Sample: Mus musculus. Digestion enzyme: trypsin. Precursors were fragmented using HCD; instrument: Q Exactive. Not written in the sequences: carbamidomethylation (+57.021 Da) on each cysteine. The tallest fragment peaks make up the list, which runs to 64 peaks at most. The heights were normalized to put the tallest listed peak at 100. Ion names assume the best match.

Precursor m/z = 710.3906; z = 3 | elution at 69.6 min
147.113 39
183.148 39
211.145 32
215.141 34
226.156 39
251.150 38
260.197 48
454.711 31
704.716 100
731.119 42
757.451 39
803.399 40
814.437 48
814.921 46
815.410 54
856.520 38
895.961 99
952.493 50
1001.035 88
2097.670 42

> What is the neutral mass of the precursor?
By the relation M = (m/z − 1.00728) × 3, M is 2128.150 Da.

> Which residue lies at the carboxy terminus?
K = lysine.

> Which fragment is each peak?
147.11  y1+ +K
260.20  y2+ +L
757.45  y6+
856.52  y7+ +V
814.44  y13++
895.96  y14++ +Y
952.49  y15++ +L
1001.04  y16++ +P
226.16  b2+ +KP
803.40  b6+
814.92  b13++
704.72  precursor-NH3+++
183.15  int. PL-CO
211.15  int. PL

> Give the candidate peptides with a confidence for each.
KPLYWDLYGHVQQQLLK (99%)

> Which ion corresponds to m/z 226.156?
For m/z 226.156, the assignment is b2+: the first 2 residues (KP), charge 1+.

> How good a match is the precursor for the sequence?
The m/z calculates to 710.3896, so the error is +1.4 ppm.